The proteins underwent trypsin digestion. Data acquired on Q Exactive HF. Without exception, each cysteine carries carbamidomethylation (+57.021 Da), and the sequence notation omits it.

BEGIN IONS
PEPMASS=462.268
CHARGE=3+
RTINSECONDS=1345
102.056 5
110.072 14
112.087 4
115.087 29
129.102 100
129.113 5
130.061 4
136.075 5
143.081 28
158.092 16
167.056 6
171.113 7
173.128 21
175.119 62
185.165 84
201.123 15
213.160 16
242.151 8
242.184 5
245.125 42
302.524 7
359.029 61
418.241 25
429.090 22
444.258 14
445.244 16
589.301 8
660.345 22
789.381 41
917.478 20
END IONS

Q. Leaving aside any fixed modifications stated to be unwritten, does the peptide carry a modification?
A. No, there is none to report.

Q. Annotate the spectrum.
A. 175.119 is y1 | 445.244 is y4 | 589.301 is y6 | 660.345 is y7 | 789.381 is y8 | 917.478 is y9 | 213.160 is b2 | 158.092 is y1-NH3 | 185.165 is a2 | 115.087 is int AA-CO | 143.081 is int AA | 171.113 is int VA | 242.151 is int VAA | 242.184 is int LK | 102.056 is imm. E | 112.087 is imm. R-NH3 | 129.113 is imm. R

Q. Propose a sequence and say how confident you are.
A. IVAALKEASGNGVR
Estimated confidence: 0.99

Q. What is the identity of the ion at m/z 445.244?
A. m/z 445.244 is assigned as y4, that is, the last 4 residues (NGVR), charge 1+.

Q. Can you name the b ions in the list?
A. b2.